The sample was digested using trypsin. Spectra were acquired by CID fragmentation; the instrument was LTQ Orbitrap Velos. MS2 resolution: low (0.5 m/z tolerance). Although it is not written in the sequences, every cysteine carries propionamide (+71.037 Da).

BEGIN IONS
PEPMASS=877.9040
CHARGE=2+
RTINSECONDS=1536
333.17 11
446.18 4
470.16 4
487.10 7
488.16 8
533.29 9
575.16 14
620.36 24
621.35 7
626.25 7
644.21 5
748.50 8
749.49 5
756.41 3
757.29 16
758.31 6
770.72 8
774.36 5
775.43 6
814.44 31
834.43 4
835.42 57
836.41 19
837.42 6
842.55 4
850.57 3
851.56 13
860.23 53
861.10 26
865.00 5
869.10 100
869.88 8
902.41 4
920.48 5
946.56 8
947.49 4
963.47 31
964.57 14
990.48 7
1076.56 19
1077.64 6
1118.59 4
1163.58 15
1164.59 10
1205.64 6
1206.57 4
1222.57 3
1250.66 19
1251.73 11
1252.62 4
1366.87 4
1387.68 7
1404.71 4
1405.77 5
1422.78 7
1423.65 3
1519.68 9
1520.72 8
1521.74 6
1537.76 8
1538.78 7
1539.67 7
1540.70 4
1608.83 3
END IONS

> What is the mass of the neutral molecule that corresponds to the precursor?
1753.793 Da [(m/z − 1.00728) × 2].

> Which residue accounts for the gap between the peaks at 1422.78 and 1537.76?
The peaks are 114.98 apart, matching aspartate (D) with residue mass 115.03.

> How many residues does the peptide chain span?
Its length is 17 residues.

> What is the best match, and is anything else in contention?
  QSSSDSSLQSQSSIDAK (99%)

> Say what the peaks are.
333.17  y(3) +DAK
446.18  y(4) +I
533.29  y(5) +S
620.36  y(6) +S
748.50  y(7) +Q
835.42  y(8) +S
963.47  y(9) +Q
1076.56  y(10) +L
1163.58  y(11) +S
1250.66  y(12) +S
770.72  y(15)^2 +SSD
920.48  b(9)
1222.57  b(12) +SQS
1422.78  b(14) +SI
1537.76  b(15) +D
487.10  b(5)-H2O
488.16  b(5)-NH3
575.16  b(6)-NH3
774.36  b(8)-H2O
775.43  b(8)-NH3
902.41  b(9)-H2O
990.48  b(10)-NH3
1118.59  b(11)-NH3
1205.64  b(12)-NH3
1404.71  b(14)-H2O
1519.68  b(15)-H2O
869.10  precursor-H2O^2
621.35  y(6) M+1
749.49  y(7) M+1
836.41  y(8) M+1
964.57  y(9) M+1
1077.64  y(10) M+1
1164.59  y(11) M+1
1206.57  b(12)-NH3 M+1
1251.73  y(12) M+1
1423.65  b(14) M+1
1520.72  b(15)-H2O M+1
1538.78  b(15) M+1

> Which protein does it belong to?
Solute-binding lipoprotein (CD630_11310, Q18AZ4), residues 27 to 43.